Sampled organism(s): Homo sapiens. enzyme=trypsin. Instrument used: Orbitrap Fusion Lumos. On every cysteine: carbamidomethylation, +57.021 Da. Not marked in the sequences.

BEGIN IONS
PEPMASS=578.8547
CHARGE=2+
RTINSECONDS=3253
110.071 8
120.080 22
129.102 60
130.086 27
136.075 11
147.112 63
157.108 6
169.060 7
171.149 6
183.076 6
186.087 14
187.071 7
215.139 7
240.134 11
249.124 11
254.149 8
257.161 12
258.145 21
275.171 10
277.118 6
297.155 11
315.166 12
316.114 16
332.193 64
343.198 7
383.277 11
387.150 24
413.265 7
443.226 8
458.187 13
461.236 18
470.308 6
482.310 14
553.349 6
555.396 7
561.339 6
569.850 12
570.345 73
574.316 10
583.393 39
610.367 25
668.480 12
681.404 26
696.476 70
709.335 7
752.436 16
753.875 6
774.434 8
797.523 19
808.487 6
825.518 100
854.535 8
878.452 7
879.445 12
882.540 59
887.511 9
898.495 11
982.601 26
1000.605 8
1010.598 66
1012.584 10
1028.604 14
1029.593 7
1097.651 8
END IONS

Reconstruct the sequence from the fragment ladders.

The 2+ precursor ion, m/z 578.8547, has neutral mass 1155.695 Da.

y series, read from the C-terminus, beginning at water plus a proton (19.018):
y1 147.112: +128.094 = K
y2 275.171: +128.059 = Q
y3 332.193: +57.022 = G
y4 461.236: +129.043 = E
y5 574.316: +113.080 = L/I
y7 774.434: +200.118 = possibly L/I + S, or T + V
y8 887.511: +113.077 = L/I
y9 1000.605: +113.094 = L/I
Delta (MH+ - last y): 156.10 = R

Beginning at a proton (1.007), read the b ions from the N-terminus:
b? 383.277: +382.270 = a gap (residues unknown)
b? 470.308: +87.031 = S
b? 583.393: +113.085 = L/I
b? 696.476: +113.083 = L/I
b? 825.518: +129.042 = E
b? 882.540: +57.022 = G
b? 1010.598: +128.058 = Q
From: last b ion; to: whole peptide (MH+ - H2O); difference: 128.09 = K

Assigned peptide RILSLLEGQK, theoretical mass 1155.698 Da. Telling L from I takes more than these masses.

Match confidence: 0.99
Fragment assignments: 129.102 [y1-H2O]; 130.086 [y1-NH3]; 147.112 [y1]; 169.060 [internal EG-H2O]; 186.087 [internal GQ]; 187.071 [internal EG]; 257.161 [y2-H2O]; 258.145 [y2-NH3]; 275.171 [y2]; 315.166 [y3-NH3]; 332.193 [y3]; 383.277 [b3]; 413.265 [b7++]; 443.226 [y4-H2O]; 461.236 [y4]; 470.308 [b4]; 555.396 [a5]; 569.850 [p-H2O++]; 570.345 [p-NH3++]; 574.316 [y5]; 583.393 [b5]; 668.480 [a6]; 696.476 [b6]; 774.434 [y7]; 797.523 [a7]; 808.487 [b7-NH3]; 825.518 [b7]; 882.540 [b8]; 887.511 [y8]; 982.601 [y9-H2O]; 1000.605 [y9]; 1010.598 [b9]